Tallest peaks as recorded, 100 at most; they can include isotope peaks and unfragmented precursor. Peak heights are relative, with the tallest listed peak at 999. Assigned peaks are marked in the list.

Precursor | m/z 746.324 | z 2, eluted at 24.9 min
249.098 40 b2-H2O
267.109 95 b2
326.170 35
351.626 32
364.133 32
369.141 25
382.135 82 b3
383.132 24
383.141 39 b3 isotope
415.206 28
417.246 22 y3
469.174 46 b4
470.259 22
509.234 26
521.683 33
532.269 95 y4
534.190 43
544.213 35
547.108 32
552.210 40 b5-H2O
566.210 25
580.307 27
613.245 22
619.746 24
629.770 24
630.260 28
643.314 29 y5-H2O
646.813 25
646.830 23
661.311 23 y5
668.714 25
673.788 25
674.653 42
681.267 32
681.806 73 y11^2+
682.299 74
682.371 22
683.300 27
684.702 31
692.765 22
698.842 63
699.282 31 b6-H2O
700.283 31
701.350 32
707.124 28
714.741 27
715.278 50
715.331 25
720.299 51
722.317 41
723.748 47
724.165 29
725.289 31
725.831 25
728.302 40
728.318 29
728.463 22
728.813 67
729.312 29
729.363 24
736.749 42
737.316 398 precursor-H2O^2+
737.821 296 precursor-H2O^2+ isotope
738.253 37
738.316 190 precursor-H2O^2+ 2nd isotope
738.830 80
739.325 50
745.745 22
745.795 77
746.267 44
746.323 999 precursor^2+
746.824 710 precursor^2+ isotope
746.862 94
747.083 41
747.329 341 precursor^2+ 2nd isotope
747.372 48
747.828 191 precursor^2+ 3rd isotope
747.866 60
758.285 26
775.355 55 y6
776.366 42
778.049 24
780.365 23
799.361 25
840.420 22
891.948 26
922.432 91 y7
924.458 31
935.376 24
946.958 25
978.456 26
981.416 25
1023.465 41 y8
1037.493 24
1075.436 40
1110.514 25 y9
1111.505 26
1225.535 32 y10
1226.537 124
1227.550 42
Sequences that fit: {"EHDSTFNEDEIR": "99%"}
Mods: none | Formula: C61H90N18O26 | Monoisotopic mass: 1490.6274 Da | Bonds covered: 9 of 11 | Measured neutral mass: 1490.633 Da

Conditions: Taxonomy: Adineta vaga. The sample: material: whole animal soluble protein extract. The peptides result from digestion with trypsin. Which instrument? timsTOF Pro.